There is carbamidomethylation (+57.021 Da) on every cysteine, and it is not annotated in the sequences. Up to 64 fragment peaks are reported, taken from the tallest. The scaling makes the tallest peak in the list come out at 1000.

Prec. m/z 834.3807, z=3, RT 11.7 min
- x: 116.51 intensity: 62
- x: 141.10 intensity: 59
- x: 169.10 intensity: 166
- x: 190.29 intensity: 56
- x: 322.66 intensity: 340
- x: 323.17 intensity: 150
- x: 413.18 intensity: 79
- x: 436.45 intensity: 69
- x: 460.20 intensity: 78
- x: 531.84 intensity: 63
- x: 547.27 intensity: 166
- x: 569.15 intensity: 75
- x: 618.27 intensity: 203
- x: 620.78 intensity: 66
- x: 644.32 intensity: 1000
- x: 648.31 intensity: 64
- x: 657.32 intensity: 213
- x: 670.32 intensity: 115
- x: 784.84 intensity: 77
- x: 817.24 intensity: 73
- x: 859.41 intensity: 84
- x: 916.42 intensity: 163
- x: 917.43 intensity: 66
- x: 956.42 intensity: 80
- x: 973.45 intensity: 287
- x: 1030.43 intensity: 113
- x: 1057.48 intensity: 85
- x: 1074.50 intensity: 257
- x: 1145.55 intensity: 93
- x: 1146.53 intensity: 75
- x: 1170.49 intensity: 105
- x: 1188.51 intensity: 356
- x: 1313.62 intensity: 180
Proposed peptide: KSEDGTPAEDGTPAATGGSQPPSMGR
Conf.: 90%
Molecular formula: C100H161N31O42S | Theoretical neutral mass: 2500.1136 Da | Error: +2.7 ppm | Explained intensity: 80% | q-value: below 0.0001 | Observed mass: 2500.120 Da
Fragment assignments:
- x: 116.51 intensity: 62 ion: ?
- x: 141.10 intensity: 59 ion: internal PA-CO
- x: 169.10 intensity: 166 ion: internal PA
- x: 190.29 intensity: 56 ion: ?
- x: 322.66 intensity: 340 ion: y6²⁺
- x: 323.17 intensity: 150 ion: ?
- x: 413.18 intensity: 79 ion: ?
- x: 436.45 intensity: 69 ion: ?
- x: 460.20 intensity: 78 ion: b4
- x: 531.84 intensity: 63 ion: ?
- x: 547.27 intensity: 166 ion: y5
- x: 569.15 intensity: 75 ion: ?
- x: 618.27 intensity: 203 ion: b6
- x: 620.78 intensity: 66 ion: ?
- x: 644.32 intensity: 1000 ion: y6
- x: 648.31 intensity: 64 ion: y14-H2O²⁺
- x: 657.32 intensity: 213 ion: y14²⁺
- x: 670.32 intensity: 115 ion: ?
- x: 784.84 intensity: 77 ion: b17-NH3²⁺
- x: 817.24 intensity: 73 ion: ?
- x: 859.41 intensity: 84 ion: y8
- x: 916.42 intensity: 163 ion: y9
- x: 917.43 intensity: 66 ion: ?
- x: 956.42 intensity: 80 ion: y10-NH3
- x: 973.45 intensity: 287 ion: y10
- x: 1030.43 intensity: 113 ion: b10
- x: 1057.48 intensity: 85 ion: y11-NH3
- x: 1074.50 intensity: 257 ion: y11
- x: 1145.55 intensity: 93 ion: ?
- x: 1146.53 intensity: 75 ion: ?
- x: 1170.49 intensity: 105 ion: b12-H2O
- x: 1188.51 intensity: 356 ion: b12
- x: 1313.62 intensity: 180 ion: y14

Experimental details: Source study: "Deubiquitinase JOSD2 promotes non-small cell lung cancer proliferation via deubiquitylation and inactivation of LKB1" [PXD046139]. The sample under study is from Homo sapiens. Sample details: material: cell lysate affinity pull-down. The protein sample was treated with trypsin for digestion. Acquired on Q Exactive Plus with HCD.